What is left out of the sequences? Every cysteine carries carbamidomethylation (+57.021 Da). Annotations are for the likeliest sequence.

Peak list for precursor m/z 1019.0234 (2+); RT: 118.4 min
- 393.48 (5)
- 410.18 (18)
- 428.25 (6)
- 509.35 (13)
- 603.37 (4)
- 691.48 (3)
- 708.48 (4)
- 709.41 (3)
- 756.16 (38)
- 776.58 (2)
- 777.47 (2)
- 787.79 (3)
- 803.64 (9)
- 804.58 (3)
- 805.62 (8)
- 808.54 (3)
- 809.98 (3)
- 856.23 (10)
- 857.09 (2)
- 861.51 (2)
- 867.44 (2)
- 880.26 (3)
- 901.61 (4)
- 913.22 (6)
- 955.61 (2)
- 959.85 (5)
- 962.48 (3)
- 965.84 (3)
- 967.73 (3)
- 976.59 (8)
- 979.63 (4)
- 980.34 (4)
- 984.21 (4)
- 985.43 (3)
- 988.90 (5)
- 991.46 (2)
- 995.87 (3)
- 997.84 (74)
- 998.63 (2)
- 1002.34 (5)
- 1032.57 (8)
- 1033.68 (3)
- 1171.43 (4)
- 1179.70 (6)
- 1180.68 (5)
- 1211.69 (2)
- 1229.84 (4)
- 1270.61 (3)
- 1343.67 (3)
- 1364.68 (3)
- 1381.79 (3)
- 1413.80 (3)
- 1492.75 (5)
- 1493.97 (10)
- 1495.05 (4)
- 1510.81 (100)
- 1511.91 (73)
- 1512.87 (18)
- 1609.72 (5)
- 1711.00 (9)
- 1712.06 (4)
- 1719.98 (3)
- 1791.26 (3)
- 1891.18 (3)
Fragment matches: 603.37 y5; 803.64 y7 +AE; 1032.57 y9 +ND; 1179.70 y10 +F; 1413.80 y12 +AY; 1510.81 y13 +P; 756.16 y13^2; 805.62 y14^2 +V; 1711.00 y15 +T; 856.23 y15^2; 428.25 b4; 1891.18 b17; 901.61 y8-NH3; 1492.75 y13-H2O; 1493.97 y13-NH3; 410.18 b4-H2O; 509.35 b5-H2O; 804.58 y7+i; 1033.68 y9+i; 1180.68 y10+i; 1495.05 y13-NH3+i; 1511.91 y13+i; 1712.06 y15+i
Top hit: [+43.0058]-AVITVPAYFNDAERQATK [85%]
Mods: carbamylation on the N-terminus
Formula: C90H141N25O29
Calculated mass: 2036.0327 Da
Organism: Bacillus subtilis
Measured neutral mass: 2036.032 Da
Stretches of unproven order: A1-I3, A7-Y8, N10-D11, A12-E13, R14-T17

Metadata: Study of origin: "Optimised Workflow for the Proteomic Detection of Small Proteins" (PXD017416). The material is from Bacillus subtilis subsp. subtilis str. 168. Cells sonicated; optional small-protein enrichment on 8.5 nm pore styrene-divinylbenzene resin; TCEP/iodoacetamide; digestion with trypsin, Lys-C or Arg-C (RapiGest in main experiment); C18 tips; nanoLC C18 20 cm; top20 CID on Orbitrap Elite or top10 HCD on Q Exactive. Sample conditions: strain: 168 trp+; material: cells; extract: Lys-C digest; method: LTQ Orbitrap Elite, CID. The protein sample was treated with trypsin for digestion. Note that fragmentation was by CID. Fragment masses are of low resolution, good to about 0.5 m/z.